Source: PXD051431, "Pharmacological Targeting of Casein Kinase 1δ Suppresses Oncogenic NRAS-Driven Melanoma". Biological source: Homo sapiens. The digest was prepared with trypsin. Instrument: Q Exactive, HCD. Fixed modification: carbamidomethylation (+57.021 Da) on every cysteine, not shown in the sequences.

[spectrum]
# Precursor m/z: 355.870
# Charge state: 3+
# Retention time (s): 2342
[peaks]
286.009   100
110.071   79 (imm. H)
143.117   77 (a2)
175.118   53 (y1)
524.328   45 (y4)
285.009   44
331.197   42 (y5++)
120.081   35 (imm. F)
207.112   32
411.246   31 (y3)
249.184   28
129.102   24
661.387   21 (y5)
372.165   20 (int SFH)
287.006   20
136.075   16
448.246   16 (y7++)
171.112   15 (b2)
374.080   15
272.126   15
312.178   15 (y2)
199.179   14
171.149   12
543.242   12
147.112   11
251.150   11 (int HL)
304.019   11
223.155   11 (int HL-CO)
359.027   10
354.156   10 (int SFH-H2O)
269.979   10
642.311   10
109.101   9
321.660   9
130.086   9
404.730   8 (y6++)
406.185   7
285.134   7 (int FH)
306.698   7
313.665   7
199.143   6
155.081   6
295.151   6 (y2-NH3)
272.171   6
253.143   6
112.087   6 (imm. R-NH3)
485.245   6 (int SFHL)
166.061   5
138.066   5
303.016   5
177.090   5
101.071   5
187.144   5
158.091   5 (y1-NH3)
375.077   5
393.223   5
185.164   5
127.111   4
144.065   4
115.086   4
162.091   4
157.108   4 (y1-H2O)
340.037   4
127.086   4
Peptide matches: {"AVSFHLVHR": "confident, 99%"}
Chemical formula: C49H76N16O11 | Calculated monoisotopic mass: 1064.5879 Da | Share of listed intensity explained: 50% | Cleavages seen: 7 of 8 | From protein: Protein LTV1 homolog (LTV1, Q96GA3) | Order taken from the database: A1-V2